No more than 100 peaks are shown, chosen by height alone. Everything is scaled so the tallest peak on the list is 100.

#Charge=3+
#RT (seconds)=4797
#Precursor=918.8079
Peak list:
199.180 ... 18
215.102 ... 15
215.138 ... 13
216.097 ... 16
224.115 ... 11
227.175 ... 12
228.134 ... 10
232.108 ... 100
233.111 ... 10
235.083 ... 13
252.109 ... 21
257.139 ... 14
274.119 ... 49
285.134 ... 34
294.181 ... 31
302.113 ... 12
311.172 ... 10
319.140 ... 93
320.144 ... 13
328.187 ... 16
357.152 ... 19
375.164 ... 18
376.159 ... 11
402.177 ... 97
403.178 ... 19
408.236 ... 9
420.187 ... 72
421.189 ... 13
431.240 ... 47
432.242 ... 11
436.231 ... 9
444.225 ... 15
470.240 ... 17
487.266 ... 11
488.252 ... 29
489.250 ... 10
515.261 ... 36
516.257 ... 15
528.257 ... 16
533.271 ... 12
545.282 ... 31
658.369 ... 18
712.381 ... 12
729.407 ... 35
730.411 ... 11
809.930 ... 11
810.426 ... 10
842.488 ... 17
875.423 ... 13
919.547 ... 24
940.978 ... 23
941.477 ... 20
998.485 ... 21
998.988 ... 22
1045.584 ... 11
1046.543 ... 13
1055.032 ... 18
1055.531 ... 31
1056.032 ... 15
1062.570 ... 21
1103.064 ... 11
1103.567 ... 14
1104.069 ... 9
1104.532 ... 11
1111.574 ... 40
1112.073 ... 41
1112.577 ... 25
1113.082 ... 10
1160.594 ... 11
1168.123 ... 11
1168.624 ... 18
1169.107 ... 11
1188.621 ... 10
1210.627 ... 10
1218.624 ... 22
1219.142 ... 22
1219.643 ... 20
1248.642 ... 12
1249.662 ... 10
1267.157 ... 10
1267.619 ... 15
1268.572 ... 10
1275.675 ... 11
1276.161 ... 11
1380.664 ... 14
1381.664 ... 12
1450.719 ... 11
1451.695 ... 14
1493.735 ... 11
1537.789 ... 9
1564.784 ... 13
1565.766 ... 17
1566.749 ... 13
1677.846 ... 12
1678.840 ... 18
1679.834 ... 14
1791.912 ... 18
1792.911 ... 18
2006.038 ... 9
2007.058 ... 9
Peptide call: (+57.02)-FNTILIDFDRDVWGYIALNHFK
Assignment confidence: very likely, 90%
Molecular formula: C131H188N32O34
Calculated mass: 2753.3966 Da
Precursor error: +1.9 ppm
Explained intensity: 62%
Backbone bonds with an ion: 17 of 21
From protein: Adenylosuccinate lyase (purB, P0AB89)
Position in protein: 264-285
Taxon: Escherichia coli
Residues whose order the peaks leave open: F8-D9, R10-V12, F21-K22
Peak labels: y2 at 294.181, y3 at 431.240, y4 at 545.282, y5 at 658.369, y6 at 729.407, y7 at 842.488, y9 at 1062.570, y10 at 1248.642, y13++ at 809.930, y15++ at 940.978, y16++ at 998.485, y17++ at 1055.032, y18++ at 1111.574, y19++ at 1168.123, y20++ at 1218.624, y21++ at 1275.675, b2 at 319.140, b3 at 420.187, b4 at 533.271, b14++ at 875.423, y4-NH3 at 528.257, y6-NH3 at 712.381, y18-NH3++ at 1103.064, y21-NH3++ at 1267.157, b2-NH3 at 302.113, b3-H2O at 402.177, b4-H2O at 515.261, int IL-CO at 199.180, int DV at 215.102, int TI at 215.138, int NT at 216.097, int NH-CO at 224.115, int IL at 227.175, int LN at 228.134, int NH at 252.109, int HF-CO at 257.139, int HF at 285.134, int ALNH at 436.231, b2 M+1 at 320.144, b3-H2O M+1 at 403.178, b3 M+1 at 421.189, y3 M+1 at 432.242, y6 M+1 at 730.411, y13++ M+1 at 810.426, y15++ M+1 at 941.477, y16++ M+1 at 998.988, y17++ M+1 at 1055.531, y17++ M+2 at 1056.032, y18-NH3++ M+1 at 1103.567, y18-NH3++ M+2 at 1104.069, y18++ M+1 at 1112.073, y18++ M+2 at 1112.577, y18++ M+3 at 1113.082, y19++ M+1 at 1168.624

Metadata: This one is from Escherichia coli. Peptides were produced with trypsin as the protease. Instrument used: Q Exactive. Fragmentation used: HCD.